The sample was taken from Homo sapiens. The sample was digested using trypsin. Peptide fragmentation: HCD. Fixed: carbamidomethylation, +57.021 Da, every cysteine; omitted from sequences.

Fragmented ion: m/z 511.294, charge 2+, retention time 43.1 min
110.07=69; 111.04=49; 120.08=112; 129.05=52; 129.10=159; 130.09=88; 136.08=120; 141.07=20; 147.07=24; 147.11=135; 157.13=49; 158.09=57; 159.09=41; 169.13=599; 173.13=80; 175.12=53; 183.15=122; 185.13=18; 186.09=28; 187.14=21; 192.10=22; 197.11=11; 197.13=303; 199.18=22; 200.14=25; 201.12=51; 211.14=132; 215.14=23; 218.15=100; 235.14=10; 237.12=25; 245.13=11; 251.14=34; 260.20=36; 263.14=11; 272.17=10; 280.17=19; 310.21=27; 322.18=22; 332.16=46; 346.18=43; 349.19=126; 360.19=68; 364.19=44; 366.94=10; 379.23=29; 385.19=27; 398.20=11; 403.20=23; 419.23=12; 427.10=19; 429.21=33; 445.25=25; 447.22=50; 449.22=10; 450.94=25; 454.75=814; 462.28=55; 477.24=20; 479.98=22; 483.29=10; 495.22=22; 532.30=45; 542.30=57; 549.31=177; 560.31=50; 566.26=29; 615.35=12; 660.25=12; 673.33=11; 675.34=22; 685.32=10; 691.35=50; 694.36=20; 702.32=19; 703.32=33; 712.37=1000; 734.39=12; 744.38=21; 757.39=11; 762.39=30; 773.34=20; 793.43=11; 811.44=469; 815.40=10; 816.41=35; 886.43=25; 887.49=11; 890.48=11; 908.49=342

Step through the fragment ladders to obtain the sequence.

Precursor record: m/z 511.294 | charge 2+ | neutral mass 1020.573 Da.

For the y series, read from the C-terminus and start from water plus a proton (19.018):
y1 147.11: +128.09 = K
y2 218.15: +71.04 = A
y3 349.19: +131.04 = M
y4 462.28: +113.09 = L/I
y5 549.31: +87.03 = S
y6 712.37: +163.06 = Y
y7 811.44: +99.07 = V
y8 908.49: +97.05 = P
Delta (MH+ - last y): 113.09 = L/I

Starting from a proton (1.007), the b series reads from the N-terminus:
b2 211.14: +210.13 = a gap that fits L/I + P (order open)
b3 310.21: +99.07 = V
b5 560.31: +250.10 = a gap that fits S + Y (order open)

The matched peptide reads IPVYSLMAK and has a calculated mass of 1020.568 Da. Note that the steps do not separate L from I.

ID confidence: very strong
Ions assigned:
- 147.11: y1
- 218.15: y2
- 349.19: y3
- 462.28: y4
- 549.31: y5
- 712.37: y6
- 811.44: y7
- 908.49: y8
- 454.75: y8++
- 211.14: b2
- 310.21: b3
- 560.31: b5
- 129.10: y1-H2O
- 130.09: y1-NH3
- 200.14: y2-H2O
- 201.12: y2-NH3
- 332.16: y3-NH3
- 445.25: y4-NH3
- 694.36: y6-H2O
- 793.43: y7-H2O
- 890.48: y8-H2O
- 542.30: b5-H2O
- 183.15: a2
- 169.13: int PV-CO
- 197.13: int PV
- 235.14: int VY-CO
- 245.13: int LM
- 263.14: int VY
- 346.18: int YSL-H2O
- 360.19: int PVY
- 364.19: int YSL
- 403.20: int SLMA
- 447.22: int PVYS
- 495.22: int YSLM
- 691.35: int PVYSLM
- 136.08: Imm-Y